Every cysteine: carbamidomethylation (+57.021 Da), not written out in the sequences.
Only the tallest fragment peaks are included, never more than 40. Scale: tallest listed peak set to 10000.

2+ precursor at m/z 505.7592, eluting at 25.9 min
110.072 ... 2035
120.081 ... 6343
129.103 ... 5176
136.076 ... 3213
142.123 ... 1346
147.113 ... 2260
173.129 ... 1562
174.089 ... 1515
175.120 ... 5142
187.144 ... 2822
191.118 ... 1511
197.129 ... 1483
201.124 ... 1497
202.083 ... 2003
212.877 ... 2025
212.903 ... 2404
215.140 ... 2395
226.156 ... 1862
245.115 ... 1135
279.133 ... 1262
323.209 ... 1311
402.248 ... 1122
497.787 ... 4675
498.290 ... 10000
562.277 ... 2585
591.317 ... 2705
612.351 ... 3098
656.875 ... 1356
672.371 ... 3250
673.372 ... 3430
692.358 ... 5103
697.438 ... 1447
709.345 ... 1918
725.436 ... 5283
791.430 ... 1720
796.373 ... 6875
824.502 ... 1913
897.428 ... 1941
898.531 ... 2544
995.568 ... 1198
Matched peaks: y1 +R 175.120, y3 +VQ 402.248, y4 +C 562.277, y5 +F 709.345, y6 +S 796.373, y7 +T 897.428, b2 +LT 215.140, b2-18 197.129, a2 187.144, immonium F 120.081
Peptide: LTSFCVQR
Certainty: 0.99
Theoretical neutral mass: 1009.5015 Da | Explained intensity: 29% | Protein: 20beta-hydroxysteroid dehydrogenase type 2 (hsd20b2, A2BFP6) | Precursor neutral mass: 1009.504 Da

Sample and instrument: Sample species: Danio rerio. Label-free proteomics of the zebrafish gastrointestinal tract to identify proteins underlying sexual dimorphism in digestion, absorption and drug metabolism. Sample conditions: material: gastrointestinal tract. Cleavage enzyme: trypsin. Note that the data were acquired on Q Exactive HF with HCD fragmentation.